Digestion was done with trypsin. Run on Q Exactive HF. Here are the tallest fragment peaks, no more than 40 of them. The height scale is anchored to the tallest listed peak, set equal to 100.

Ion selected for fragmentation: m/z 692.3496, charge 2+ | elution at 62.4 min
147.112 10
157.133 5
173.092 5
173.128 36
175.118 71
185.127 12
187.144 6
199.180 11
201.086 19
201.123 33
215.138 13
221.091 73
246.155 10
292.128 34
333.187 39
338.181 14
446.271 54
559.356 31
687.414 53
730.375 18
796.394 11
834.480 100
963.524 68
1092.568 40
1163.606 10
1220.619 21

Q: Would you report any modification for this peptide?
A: No, none.

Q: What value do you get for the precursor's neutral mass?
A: Result 1382.685 Da; calc: (m/z − 1.00728) × 2.

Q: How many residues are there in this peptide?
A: Residues: 12.

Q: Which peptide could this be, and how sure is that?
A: YGAEEFQILSAR [very high, 99%]

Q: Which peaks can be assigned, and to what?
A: 173.092 internal-AE-CO; 173.128 internal-LS-CO; 175.118 y(1); 201.086 internal-AE; 201.123 internal-LS; 221.091 b(2); 246.155 y(2); 292.128 b(3); 333.187 y(3); 446.271 y(4); 559.356 y(5); 687.414 y(6); 834.480 y(7); 963.524 y(8); 1092.568 y(9); 1163.606 y(10); 1220.619 y(11)

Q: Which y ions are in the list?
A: y1, y2, y3, y4, y5, y6, y7, y8, y9, y10 and y11.

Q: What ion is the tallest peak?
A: m/z 834.480, ion y(7), the last 7 residues (FQILSAR), charge 1+.